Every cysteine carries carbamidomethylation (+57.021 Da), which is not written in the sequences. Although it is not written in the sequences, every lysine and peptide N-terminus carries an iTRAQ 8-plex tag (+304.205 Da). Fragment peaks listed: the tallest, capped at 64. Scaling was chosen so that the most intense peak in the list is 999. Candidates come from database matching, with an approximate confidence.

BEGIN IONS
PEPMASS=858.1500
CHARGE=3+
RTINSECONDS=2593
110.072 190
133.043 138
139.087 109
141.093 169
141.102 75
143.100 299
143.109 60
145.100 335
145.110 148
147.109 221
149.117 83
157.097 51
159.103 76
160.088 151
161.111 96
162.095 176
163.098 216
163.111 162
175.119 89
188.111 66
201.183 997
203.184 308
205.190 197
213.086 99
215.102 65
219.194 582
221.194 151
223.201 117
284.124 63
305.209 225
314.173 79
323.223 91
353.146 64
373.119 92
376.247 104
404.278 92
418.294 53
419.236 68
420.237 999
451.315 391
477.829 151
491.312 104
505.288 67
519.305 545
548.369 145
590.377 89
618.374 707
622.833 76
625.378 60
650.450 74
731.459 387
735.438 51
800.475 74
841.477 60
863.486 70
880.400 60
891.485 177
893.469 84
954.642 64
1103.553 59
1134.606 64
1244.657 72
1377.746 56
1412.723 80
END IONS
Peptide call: DVVICPDASLEDAKK
Match confidence: 0.99
Molecular formula: C91[13C]21H190N27[15N]3O35S
Monoisotopic mass: 2571.4346 Da
Matched intensity: 38%
Bond coverage: 8 of 14
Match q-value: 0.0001
Protein: Parkinson disease protein 7 (PARK7, Q99497)
Organism: Homo sapiens
Precursor neutral mass: 2571.428 Da
Marked peaks: [(451.32, "y1"), (954.64, "y3"), (477.83, "y3++"), (735.44, "y8++"), (841.48, "y10++"), (420.24, "b1"), (519.31, "b2"), (618.37, "b3"), (731.46, "b4"), (891.49, "b5"), (1103.55, "b7"), (491.31, "a2"), (590.38, "a3"), (863.49, "a5"), (284.12, "int. PDA"), (133.04, "imm. C(cam)"), (305.21, "intact tag")]

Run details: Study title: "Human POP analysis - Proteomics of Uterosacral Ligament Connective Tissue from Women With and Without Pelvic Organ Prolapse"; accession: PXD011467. Sample origin: Homo sapiens. Experimental condition: material: uterosacral ligament connective tissue. Peptides were produced with trypsin as the protease. Measured on Q Exactive.